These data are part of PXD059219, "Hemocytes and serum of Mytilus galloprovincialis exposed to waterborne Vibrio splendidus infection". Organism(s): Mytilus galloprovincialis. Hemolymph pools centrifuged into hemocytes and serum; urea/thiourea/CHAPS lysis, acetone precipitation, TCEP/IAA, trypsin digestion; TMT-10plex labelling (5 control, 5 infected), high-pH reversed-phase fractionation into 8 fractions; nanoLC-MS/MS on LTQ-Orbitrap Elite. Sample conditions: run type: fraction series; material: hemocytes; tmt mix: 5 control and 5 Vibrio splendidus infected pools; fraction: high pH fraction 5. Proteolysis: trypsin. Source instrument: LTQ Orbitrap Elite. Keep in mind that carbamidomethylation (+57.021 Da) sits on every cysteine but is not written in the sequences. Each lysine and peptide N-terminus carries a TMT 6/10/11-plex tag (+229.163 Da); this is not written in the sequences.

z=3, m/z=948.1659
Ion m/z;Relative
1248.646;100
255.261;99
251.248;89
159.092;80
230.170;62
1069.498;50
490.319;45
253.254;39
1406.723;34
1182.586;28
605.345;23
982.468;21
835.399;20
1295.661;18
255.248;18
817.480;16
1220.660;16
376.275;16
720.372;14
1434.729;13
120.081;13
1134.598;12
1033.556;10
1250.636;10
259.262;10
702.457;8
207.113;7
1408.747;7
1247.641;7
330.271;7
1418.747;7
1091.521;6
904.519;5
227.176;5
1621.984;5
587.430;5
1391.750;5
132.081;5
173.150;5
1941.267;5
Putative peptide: KDDSETNWLLLSFDDDNK
ID confidence: high
Modifications: only the fixed ones | Formula: C117[13C]12H199N26[15N]3O42 | Calculated monoisotopic mass: 2841.4641 Da | Precursor error: +4.1 ppm | Share of listed intensity explained: 64% | Residues whose order the peaks leave open: none
Matched peaks: 120.081: immonium F | 159.092: immonium W | 227.176: internal LL | 230.170: tag ion | 376.275: y1 | 490.319: y2 | 587.430: b1 | 605.345: y3 | 702.457: b2 | 720.372: y4 | 817.480: b3 | 835.399: y5 | 904.519: b4 | 982.468: y6 | 1033.556: b5 | 1069.498: y7 | 1134.598: b6 | 1182.586: y8 | 1248.646: b7 | 1295.661: y9 | 1406.723: a8 | 1408.747: y10 | 1434.729: b8